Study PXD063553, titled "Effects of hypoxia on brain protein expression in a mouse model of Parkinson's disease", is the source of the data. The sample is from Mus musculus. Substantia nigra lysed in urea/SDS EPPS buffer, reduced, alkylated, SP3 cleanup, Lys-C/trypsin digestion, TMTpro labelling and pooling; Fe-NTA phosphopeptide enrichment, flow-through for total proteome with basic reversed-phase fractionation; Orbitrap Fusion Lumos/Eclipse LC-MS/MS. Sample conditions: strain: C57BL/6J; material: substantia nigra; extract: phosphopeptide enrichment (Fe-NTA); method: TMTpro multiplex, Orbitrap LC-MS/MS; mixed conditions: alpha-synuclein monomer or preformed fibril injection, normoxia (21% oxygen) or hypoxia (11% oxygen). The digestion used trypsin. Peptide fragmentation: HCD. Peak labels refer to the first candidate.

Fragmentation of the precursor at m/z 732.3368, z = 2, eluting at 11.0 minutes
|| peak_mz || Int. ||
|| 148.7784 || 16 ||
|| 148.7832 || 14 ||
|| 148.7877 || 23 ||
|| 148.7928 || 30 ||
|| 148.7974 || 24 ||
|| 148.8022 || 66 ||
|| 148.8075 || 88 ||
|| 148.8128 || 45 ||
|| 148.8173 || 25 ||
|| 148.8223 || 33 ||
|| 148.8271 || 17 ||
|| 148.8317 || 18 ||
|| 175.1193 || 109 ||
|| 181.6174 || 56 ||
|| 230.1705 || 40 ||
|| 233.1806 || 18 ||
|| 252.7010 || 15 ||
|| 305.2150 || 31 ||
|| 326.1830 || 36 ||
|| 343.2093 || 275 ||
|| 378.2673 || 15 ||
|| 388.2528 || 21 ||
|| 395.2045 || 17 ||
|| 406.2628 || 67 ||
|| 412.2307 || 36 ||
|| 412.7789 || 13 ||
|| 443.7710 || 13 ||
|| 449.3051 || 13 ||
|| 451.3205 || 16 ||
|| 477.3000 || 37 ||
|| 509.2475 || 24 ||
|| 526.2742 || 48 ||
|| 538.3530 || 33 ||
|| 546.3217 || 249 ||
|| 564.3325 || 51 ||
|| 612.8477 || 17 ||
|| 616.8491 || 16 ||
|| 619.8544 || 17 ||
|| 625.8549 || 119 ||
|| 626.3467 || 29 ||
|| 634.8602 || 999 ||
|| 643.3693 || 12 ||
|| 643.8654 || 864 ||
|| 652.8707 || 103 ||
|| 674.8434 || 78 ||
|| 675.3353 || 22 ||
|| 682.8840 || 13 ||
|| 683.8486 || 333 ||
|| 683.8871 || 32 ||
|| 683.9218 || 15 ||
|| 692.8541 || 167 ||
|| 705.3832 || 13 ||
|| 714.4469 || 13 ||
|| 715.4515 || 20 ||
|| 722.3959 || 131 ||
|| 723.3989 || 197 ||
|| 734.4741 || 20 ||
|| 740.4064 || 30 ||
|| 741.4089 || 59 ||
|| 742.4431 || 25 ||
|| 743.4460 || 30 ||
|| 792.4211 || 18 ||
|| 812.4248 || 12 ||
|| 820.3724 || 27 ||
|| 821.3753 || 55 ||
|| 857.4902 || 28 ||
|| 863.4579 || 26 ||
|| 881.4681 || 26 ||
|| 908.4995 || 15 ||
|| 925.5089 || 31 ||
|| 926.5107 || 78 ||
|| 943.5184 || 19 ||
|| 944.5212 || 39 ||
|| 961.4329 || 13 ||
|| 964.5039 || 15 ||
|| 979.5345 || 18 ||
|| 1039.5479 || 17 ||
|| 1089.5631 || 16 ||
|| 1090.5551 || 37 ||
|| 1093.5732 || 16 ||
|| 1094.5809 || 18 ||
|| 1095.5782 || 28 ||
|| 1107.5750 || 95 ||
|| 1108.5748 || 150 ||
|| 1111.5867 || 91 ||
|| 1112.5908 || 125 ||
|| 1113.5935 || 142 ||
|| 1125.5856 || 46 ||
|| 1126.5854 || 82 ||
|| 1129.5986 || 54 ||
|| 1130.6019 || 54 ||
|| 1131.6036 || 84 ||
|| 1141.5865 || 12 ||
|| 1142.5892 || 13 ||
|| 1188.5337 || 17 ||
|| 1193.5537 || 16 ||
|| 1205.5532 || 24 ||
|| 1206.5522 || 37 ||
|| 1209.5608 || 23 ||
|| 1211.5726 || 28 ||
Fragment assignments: {"175.1193": "y1", "343.2093": "y3", "820.3724": "y7", "406.2628": "b1", "477.3000": "b2", "326.1830": "y3-NH3", "412.2307": "y4-H3PO4", "526.2742": "y5-H3PO4", "722.3959": "y7-H3PO4", "546.3217": "b3-H3PO4", "643.3693": "b4-H3PO4", "742.4431": "b5-H3PO4", "378.2673": "a1", "449.3051": "a2", "305.2150": "whole tag"}
Proposed peptide: (tmtpro)-TAS(ph)PVNS(ph)PAR - 0.99
Mods: a TMTpro tag on the N-terminus, phosphorylation on S3 and phosphorylation on S7
Elemental formula: C49[13C]7H97N15[15N]2O24P2
Theoretical neutral mass: 1462.6543 Da
Precursor mass error: +3.2 ppm
Matched intensity: 17%
Backbone bonds with an ion: 5 of 9
Source protein: Fibronectin type III and SPRY domain-containing protein 1 (Fsd1, Q7TPM6)
Observed mass: 1462.659 Da
Residues whose order the peaks leave open: P4-S7, P8-A9